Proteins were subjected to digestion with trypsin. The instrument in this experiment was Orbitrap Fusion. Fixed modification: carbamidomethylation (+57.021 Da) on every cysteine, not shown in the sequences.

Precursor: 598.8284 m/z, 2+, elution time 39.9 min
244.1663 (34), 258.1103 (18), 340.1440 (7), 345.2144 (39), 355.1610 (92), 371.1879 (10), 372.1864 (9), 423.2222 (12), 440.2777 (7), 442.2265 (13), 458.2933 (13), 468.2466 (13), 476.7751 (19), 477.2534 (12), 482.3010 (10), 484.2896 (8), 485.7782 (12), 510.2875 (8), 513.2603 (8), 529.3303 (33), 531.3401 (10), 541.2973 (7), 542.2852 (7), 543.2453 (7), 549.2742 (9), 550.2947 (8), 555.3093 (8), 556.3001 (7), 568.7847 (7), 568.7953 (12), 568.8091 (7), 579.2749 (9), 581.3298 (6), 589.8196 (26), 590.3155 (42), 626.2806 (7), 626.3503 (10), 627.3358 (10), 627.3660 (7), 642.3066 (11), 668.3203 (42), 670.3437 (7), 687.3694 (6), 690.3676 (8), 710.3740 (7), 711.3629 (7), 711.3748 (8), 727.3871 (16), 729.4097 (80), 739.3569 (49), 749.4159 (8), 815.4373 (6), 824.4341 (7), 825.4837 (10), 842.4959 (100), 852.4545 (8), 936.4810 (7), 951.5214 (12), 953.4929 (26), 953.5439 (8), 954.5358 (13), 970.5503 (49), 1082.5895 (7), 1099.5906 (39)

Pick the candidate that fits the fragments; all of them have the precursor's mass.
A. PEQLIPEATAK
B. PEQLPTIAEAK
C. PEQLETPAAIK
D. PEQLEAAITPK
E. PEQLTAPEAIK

The answer is PEQLEAAITPK, option D. Looking at matched b and y ions, we get 9 for A, 8 for B, 8 for C, 16 for D and 8 for E.

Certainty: high, 99%
Annotation:
y2 244.1663
y3 345.2144
y4 458.2933
y5 529.3303
y7 729.4097
y8 842.4959
y9 970.5503
y9^2 485.7782
y10 1099.5906
y10^2 550.2947
b3 355.1610
b4 468.2466
b6 668.3203
b7 739.3569
b8 852.4545
b9 953.4929
y4-H2O 440.2777
y9-H2O^2 476.7751
y10-H2O^2 541.2973
b5-H2O 579.2749
a7 711.3629
precursor-H2O^2 589.8196
precursor-NH3^2 590.3155
internal EQL 371.1879
internal QLEA 442.2265